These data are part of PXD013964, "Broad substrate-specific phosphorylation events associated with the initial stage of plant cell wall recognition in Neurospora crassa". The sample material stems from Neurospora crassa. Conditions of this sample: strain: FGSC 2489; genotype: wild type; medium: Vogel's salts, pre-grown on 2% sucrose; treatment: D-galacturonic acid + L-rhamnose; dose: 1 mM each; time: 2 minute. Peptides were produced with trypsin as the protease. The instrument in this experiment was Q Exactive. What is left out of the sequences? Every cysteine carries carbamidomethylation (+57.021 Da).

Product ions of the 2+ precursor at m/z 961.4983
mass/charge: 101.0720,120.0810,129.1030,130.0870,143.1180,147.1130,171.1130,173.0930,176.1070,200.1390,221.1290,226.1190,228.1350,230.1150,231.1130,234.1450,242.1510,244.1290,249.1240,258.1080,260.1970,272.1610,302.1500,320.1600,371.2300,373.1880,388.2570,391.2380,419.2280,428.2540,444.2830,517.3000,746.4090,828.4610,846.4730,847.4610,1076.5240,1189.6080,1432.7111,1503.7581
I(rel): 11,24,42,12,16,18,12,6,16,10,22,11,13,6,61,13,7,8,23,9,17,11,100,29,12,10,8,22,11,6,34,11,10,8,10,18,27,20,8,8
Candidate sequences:
1. FTAVADKINDTTQEQIK, probability 99%
Mods: none; Bonds covered: 12 of 16; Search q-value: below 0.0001; Protein: Phenylalanine--tRNA ligase alpha subunit (NCU05095, Q1K5N8); Taxon: Neurospora crassa; Measured neutral mass: 1920.982 Da
Assignments:
101.0720 imm Q
120.0810 imm F
129.1030 y1-H2O
130.0870 y1-NH3
143.1180 int(AV-CO)
147.1130 y1
171.1130 int(AV)
173.0930 int(TA)
200.1390 int(IN-CO)
221.1290 a2
228.1350 int(IN)
230.1150 int(TQ)
231.1130 b2-H2O
242.1510 int(QI)
244.1290 int(DK)
249.1240 b2
258.1080 int(QE)
260.1970 y2
272.1610 int(TAV)
302.1500 b3-H2O
320.1600 b3
371.2300 y3-NH3
388.2570 y3
419.2280 b4
428.2540 int(ADKI)
517.3000 y4
746.4090 y6
828.4610 b8-H2O
846.4730 b8
847.4610 y7
1076.5240 y9
1189.6080 y10
1432.7111 y12
1503.7581 y13